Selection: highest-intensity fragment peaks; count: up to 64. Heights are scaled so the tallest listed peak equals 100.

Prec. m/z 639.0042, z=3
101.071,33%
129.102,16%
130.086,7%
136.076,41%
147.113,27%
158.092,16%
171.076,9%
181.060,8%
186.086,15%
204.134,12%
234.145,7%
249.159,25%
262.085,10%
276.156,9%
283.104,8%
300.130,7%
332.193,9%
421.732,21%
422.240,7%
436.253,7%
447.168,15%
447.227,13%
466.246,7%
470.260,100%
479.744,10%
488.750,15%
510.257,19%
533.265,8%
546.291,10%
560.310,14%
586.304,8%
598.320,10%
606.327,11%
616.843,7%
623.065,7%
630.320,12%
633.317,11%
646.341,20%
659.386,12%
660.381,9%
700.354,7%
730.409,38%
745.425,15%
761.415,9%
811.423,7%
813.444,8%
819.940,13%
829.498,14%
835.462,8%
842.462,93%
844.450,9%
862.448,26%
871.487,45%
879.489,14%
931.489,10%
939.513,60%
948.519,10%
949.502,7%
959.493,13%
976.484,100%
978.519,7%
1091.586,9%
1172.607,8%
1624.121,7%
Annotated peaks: {"147.113": "y1", "276.156": "y2", "533.265": "y4", "646.341": "y5", "842.462": "y7", "421.732": "y7 2+", "939.513": "y8", "470.260": "y8 2+", "819.940": "y14 2+", "862.448": "b7", "976.484": "b8", "488.750": "b8 2+", "129.102": "y1-H2O", "130.086": "y1-NH3", "479.744": "b8-H2O 2+", "811.423": "b14-H2O 2+", "249.159": "a2", "633.317": "parent-NH3 3+", "101.071": "imm. Q", "136.076": "imm. Y"}
Best match: YLQREATNPPVIQEEK - 0.99
Modified residues: none
Theoretical neutral mass: 1913.9847 Da
Bonds covered: 8 of 15
Source protein: Protein disulfide-isomerase A3 (PDIA3, P30101)
Protein positions: 479-494
Precursor neutral mass: 1913.991 Da
Order taken from the database: Y1-L2, Q3-T7, P10-V11, Q13-E14

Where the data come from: The sample was obtained from Homo sapiens. Dissociation method: HCD.